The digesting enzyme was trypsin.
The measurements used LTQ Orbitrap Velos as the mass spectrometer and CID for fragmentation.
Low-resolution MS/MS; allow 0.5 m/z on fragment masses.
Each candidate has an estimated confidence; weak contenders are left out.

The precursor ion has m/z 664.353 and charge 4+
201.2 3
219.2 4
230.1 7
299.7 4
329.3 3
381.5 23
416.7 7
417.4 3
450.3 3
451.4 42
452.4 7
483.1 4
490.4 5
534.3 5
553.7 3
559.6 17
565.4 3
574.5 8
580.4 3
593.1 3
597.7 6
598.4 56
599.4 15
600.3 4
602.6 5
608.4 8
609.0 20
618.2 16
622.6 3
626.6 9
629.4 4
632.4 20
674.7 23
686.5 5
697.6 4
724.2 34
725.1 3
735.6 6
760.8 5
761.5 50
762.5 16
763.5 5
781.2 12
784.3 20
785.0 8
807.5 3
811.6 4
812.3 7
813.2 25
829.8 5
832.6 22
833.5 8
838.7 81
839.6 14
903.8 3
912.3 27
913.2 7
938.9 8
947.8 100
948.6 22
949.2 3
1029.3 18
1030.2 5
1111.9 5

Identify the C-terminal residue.
The residue is lysine (K).

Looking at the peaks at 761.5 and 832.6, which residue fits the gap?
The two peaks differ by 71.1; this matches alanine (A), residue mass 71.0.

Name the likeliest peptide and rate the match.
(itraq8)-RLEDLSESIVNDFAYM(ox)K(itraq8), probability 0.99

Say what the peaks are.
y1 = 451.4, y2 = 598.4, y3 = 761.5, y3^2 = 381.5, y4 = 832.6, y5^2 = 490.4, b2 = 574.5, b8^2 = 618.2, b9^2 = 674.7, b10^2 = 724.2, b11^2 = 781.2, b12^2 = 838.7, b13^2 = 912.3, b14^2 = 947.8, b15^2 = 1029.3, y2-18 = 580.4, b3-17 = 686.5, b8-18^2 = 609.0, y1 13C = 452.4, y2 13C = 599.4, y3 13C = 762.5, y4 13C = 833.5

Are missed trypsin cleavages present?
The enzyme failed to cut after R1, giving a count of 1.

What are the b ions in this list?
b2, b8, b9, b10, b11, b12, b13, b14 and b15.

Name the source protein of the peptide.
Transmembrane emp24 domain-containing protein 10 (Tmed10, Q63584, Rattus norvegicus), residues 153 to 169.